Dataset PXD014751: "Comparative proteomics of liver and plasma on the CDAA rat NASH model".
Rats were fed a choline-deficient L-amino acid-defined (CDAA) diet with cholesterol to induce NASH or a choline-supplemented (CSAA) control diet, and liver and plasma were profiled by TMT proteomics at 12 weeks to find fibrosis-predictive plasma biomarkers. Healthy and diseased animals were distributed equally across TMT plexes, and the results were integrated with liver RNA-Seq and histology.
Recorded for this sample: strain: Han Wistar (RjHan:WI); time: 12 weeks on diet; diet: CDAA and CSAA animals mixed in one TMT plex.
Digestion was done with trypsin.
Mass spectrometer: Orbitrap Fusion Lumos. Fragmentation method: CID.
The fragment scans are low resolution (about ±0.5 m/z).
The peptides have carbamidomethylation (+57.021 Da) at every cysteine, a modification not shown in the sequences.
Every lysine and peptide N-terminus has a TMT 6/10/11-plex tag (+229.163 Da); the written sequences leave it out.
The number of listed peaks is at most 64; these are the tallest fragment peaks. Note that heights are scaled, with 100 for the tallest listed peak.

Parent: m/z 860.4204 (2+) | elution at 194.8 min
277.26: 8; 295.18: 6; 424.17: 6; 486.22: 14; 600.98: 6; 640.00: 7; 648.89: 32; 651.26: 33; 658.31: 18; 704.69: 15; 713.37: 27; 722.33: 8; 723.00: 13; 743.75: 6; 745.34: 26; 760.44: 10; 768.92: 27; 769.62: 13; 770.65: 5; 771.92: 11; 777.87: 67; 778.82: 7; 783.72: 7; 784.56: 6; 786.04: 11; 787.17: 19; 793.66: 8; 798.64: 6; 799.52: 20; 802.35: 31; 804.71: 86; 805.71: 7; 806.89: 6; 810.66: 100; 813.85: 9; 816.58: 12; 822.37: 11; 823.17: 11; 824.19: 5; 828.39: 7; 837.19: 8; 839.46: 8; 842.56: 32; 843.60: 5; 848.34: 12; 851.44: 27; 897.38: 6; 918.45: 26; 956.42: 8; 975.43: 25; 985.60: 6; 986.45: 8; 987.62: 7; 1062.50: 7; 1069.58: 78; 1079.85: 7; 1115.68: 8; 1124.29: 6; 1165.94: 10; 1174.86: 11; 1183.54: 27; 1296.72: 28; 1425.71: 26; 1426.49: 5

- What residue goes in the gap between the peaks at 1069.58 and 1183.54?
  Gap 113.96: asparagine (N), residue mass 114.04.

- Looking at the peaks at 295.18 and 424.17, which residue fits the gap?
  Observed difference: 128.99. Matching residue: glutamate (E). Residue mass: 129.04.

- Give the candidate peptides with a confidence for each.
  ANQDSGPGLNLEEF (99%)

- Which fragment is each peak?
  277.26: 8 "unassigned"; 295.18: 6 "y2"; 424.17: 6 "y3"; 486.22: 14 "unassigned"; 600.98: 6 "unassigned"; 640.00: 7 "unassigned"; 648.89: 32 "unassigned"; 651.26: 33 "y5"; 658.31: 18 "b4"; 704.69: 15 "unassigned"; 713.37: 27 "unassigned"; 722.33: 8 "unassigned"; 723.00: 13 "unassigned"; 743.75: 6 "unassigned"; 745.34: 26 "b5"; 760.44: 10 "unassigned"; 768.92: 27 "unassigned"; 769.62: 13 "unassigned"; 770.65: 5 "unassigned"; 771.92: 11 "unassigned"; 777.87: 67 "unassigned"; 778.82: 7 "unassigned"; 783.72: 7 "unassigned"; 784.56: 6 "unassigned"; 786.04: 11 "unassigned"; 787.17: 19 "unassigned"; 793.66: 8 "unassigned"; 798.64: 6 "unassigned"; 799.52: 20 "unassigned"; 802.35: 31 "b6"; 804.71: 86 "unassigned"; 805.71: 7 "unassigned"; 806.89: 6 "unassigned"; 810.66: 100 "unassigned"; 813.85: 9 "unassigned"; 816.58: 12 "unassigned"; 822.37: 11 "unassigned"; 823.17: 11 "unassigned"; 824.19: 5 "unassigned"; 828.39: 7 "unassigned"; 837.19: 8 "unassigned"; 839.46: 8 "unassigned"; 842.56: 32 "unassigned"; 843.60: 5 "unassigned"; 848.34: 12 "unassigned"; 851.44: 27 "precursor-H2O^2"; 897.38: 6 "unassigned"; 918.45: 26 "y8"; 956.42: 8 "b8"; 975.43: 25 "y9"; 985.60: 6 "unassigned"; 986.45: 8 "unassigned"; 987.62: 7 "unassigned"; 1062.50: 7 "y10"; 1069.58: 78 "b9"; 1079.85: 7 "unassigned"; 1115.68: 8 "unassigned"; 1124.29: 6 "unassigned"; 1165.94: 10 "unassigned"; 1174.86: 11 "unassigned"; 1183.54: 27 "b10"; 1296.72: 28 "b11"; 1425.71: 26 "b12"; 1426.49: 5 "unassigned"

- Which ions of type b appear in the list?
  b4, b5, b6, b8, b9, b10, b11 and b12.

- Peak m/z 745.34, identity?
  Ion b5 is the peak at m/z 745.34: the first 5 residues (ANQDS), charge 1+.

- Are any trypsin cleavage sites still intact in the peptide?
  No, none.